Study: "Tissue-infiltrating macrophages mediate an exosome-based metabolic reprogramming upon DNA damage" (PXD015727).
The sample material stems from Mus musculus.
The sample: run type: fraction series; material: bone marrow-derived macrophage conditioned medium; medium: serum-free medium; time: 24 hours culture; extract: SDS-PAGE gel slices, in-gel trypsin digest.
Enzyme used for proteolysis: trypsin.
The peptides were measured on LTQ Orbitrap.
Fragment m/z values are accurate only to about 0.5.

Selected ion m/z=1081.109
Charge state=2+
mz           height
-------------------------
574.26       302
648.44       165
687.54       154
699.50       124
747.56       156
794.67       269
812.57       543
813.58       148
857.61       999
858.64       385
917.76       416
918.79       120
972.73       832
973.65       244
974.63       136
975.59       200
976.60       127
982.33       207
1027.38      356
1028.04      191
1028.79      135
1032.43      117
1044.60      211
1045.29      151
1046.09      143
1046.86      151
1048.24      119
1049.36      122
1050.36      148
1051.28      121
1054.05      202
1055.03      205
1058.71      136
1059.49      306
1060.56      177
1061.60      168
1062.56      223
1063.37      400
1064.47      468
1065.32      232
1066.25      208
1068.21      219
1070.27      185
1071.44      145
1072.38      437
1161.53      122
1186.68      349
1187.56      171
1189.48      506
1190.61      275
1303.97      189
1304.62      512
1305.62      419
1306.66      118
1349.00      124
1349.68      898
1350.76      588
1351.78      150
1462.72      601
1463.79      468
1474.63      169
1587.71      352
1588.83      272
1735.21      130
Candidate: VVEVGSKIYVDDGLISLQVK
Estimated confidence: 99%
Molecular formula: C98H165N23O31
Share of listed intensity explained: 62%
Bonds covered: 9 of 19
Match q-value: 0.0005
Protein: Pyruvate kinase PKM (Pkm, P52480)
Position in protein: 167-186
Neutral mass: 2160.203 Da
Annotated peaks: 574.26: y5, 687.54: y6, 699.50: b7, 794.67: b15²⁺ or b8-H2O, 812.57: b8, 813.58: b8 isotope, 857.61: y8, 858.64: y8 isotope, 917.76: y17²⁺, 972.73: y9, 973.65: y9 isotope, 975.59: b9, 976.60: b9 isotope, 982.33: y18²⁺, 1072.38: parent-H2O²⁺, 1186.68: y11, 1187.56: y11 isotope, 1189.48: b11, 1190.61: b11 isotope, 1304.62: b12, 1305.62: b12 isotope, 1349.68: y12, 1350.76: y12 isotope, 1462.72: y13, 1463.79: y13 isotope, 1474.63: b14, 1587.71: b15, 1588.83: b15 isotope